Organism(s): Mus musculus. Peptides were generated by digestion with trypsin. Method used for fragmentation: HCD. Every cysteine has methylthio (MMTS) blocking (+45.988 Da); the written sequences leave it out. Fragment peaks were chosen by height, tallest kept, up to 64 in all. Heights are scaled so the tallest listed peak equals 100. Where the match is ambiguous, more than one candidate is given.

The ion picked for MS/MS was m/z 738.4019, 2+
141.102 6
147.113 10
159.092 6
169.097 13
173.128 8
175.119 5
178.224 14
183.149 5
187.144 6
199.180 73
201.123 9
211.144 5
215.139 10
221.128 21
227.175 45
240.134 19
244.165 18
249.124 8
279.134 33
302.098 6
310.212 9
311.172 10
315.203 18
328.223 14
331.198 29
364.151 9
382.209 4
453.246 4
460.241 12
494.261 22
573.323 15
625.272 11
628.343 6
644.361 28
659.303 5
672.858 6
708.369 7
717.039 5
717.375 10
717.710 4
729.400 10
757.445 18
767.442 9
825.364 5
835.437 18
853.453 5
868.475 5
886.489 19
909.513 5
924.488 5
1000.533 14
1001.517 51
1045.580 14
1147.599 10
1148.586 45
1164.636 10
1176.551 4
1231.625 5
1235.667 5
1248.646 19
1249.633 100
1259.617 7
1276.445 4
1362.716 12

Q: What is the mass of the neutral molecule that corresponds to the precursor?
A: Multiplying (m/z − 1.00728) by 2 gives a neutral mass of 1474.789 Da.

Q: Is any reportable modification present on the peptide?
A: Yes, the peptide has deamidation on Q6.

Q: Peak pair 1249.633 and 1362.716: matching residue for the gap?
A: Gap 113.083: leucine or isoleucine (L/I), residue mass 113.084.

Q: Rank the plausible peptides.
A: ILTFDQ[Deamidated]LALESPK (0.99)

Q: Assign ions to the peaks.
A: y1 147.113, internal-LT-CO 187.144, a2 199.180, internal-LT 215.139, internal-TF-CO 221.128, b2 227.175, y2 244.165, internal-TF 249.124, b3-H2O 310.212, b3 328.223, y3 331.198, internal-TFD 364.151, y4 460.241, y5 573.323, y6 644.361, y12-H2O^2+ 672.858, precursor-H2O^2+ 729.400, y7 757.445, y8-H2O 868.475, y8 886.489, y9 1001.517, y10 1148.586, y11-H2O 1231.625, y11 1249.633, y12 1362.716

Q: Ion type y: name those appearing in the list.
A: y1, y2, y3, y4, y5, y6, y7, y8, y9, y10, y11 and y12.

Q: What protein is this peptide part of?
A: Large ribosomal subunit protein eL18 (Rpl18, P35980), residues 120 to 132.